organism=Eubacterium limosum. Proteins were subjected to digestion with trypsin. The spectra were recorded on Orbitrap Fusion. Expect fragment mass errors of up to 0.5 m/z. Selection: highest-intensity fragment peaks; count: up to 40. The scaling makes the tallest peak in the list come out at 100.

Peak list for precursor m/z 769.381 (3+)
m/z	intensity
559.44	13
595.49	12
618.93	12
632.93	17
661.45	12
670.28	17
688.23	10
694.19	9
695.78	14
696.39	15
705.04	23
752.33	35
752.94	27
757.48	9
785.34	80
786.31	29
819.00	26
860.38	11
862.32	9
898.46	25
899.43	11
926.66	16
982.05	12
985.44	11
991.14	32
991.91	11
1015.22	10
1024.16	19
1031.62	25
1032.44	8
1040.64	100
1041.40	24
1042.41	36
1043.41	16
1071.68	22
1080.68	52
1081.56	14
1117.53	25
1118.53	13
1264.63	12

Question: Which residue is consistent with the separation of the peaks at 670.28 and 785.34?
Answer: A residue mass of 115.03, that of aspartate (D), matches the observed gap of 115.06.

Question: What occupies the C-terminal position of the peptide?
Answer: K = lysine.

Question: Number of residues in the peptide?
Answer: Residue count: 19.

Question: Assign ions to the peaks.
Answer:
m/z 670.28: y5
m/z 785.34: y6
m/z 898.46: y7
m/z 985.44: y8
m/z 1042.41: y9
m/z 595.49: y10^2
m/z 926.66: y15^2
m/z 991.14: y16^2
m/z 1040.64: y17^2
m/z 694.19: y17^3
m/z 860.38: b7
m/z 1117.53: b9
m/z 559.44: b9^2
m/z 1264.63: b10
m/z 632.93: b10^2
m/z 661.45: b11^2
m/z 705.04: b12^2
m/z 819.00: b14^2
m/z 1024.16: b17^2
m/z 1080.68: b18^2
m/z 982.05: y16-H2O^2
m/z 1031.62: y17-H2O^2
m/z 695.78: b12-H2O^2
m/z 752.33: b13-H2O^2
m/z 1071.68: b18-H2O^2
m/z 786.31: y6 iso1
m/z 899.43: y7 iso1
m/z 1043.41: y9 iso1
m/z 1118.53: b9 iso1

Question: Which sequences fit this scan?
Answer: LLVEEFEKEFGSLDC(+57.02)SYIK (prob. 99%)